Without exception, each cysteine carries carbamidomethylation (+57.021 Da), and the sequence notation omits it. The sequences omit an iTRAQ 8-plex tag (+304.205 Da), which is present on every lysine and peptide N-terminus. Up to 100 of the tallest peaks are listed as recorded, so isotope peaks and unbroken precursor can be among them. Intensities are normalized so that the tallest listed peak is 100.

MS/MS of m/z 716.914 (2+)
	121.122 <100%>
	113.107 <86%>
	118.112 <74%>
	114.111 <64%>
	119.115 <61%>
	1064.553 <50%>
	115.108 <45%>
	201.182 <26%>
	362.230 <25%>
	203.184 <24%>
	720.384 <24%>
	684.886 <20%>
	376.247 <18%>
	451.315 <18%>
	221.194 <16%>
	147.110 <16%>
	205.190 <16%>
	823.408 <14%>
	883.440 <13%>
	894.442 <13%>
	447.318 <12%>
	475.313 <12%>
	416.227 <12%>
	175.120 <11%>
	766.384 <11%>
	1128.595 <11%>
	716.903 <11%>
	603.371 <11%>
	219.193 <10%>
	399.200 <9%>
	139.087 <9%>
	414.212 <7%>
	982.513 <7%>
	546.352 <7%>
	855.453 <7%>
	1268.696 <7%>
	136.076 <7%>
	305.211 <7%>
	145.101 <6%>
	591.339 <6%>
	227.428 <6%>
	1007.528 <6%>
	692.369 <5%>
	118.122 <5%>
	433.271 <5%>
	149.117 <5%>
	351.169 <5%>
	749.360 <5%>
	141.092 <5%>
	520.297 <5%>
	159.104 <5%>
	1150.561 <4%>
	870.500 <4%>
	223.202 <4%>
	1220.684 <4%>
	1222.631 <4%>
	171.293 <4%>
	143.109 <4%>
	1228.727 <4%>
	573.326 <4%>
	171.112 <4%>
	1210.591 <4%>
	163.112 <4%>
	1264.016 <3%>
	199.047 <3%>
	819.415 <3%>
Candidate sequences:
#1 AGSAEYVK (99%)
Modifications: only the fixed ones; Elemental formula: C50[13C]14H105N15[15N]2O19; Explained intensity: 55%; Cleavages seen: 7 of 7; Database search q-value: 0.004; Observed mass: 1431.813 Da; Residues the ladder does not order: none
Peak annotations: 121.122 reporter ion | 113.107 reporter ion | 118.112 reporter ion | 114.111 reporter ion | 119.115 reporter ion | 115.108 reporter ion | 720.384 b5 | 376.247 b1 | 451.315 y1 | 883.440 b6 | 982.513 b7 | 855.453 a6 | 136.076 immonium Y | 305.211 intact tag | 591.339 b4 | 118.122 reporter ion | 433.271 b2 | 520.297 b3 | 573.326 b4-18

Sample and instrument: This one is from Capra hircus. Digestion protease: trypsin. MS instrument: Q Exactive HF.